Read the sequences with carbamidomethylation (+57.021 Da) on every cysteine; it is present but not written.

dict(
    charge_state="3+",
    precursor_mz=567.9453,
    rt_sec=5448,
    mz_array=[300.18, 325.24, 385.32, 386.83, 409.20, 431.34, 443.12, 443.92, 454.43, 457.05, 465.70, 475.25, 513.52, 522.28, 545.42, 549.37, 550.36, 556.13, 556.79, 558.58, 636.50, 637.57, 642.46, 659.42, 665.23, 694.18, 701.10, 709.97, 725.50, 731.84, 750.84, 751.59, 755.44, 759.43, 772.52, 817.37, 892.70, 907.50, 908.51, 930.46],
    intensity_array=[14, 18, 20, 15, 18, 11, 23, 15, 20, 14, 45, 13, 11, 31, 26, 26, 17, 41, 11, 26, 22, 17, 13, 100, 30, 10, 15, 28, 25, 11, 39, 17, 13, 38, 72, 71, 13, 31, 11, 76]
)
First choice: HTEYGNDLLNNFVR[+10.0083] (confident, 99%)
Chemical formula: C68[13C]6H110N18[15N]4O24
Calculated monoisotopic mass: 1700.8146 Da
Explained intensity: 55%
Protein's organism: Staphylococcus aureus
Precursor neutral mass: 1700.814 Da
Assignments:
- 386.83: y6++
- 409.20: b7++
- 431.34: y3+
- 465.70: b8++
- 513.52: b9-H2O++
- 522.28: b9++
- 545.42: y4+
- 636.50: b11++
- 659.42: y5+
- 701.10: b12-H2O++
- 709.97: b12++
- 755.44: y6-NH3+
- 759.43: b13++
- 772.52: y6+
- 817.37: b7+
- 930.46: b8+

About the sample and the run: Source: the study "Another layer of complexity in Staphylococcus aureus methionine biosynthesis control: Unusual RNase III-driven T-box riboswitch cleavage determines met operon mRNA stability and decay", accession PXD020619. The sample derives from Staphylococcus aureus subsp. aureus str. Newman. Glass-bead lysis, TCEP reduction, iodoacetamide alkylation, tryptic in-solution digest, C18 ZipTip desalting; nanoLC (20 cm C18, 180 min acetonitrile gradient) on Orbitrap Elite/Velos Pro, full scan at 60,000 resolution, top-20 CID MS/MS in ion trap. The proteins had been digested by trypsin. Fragmentation = CID. Fragment masses are of low resolution, good to about 0.5 m/z.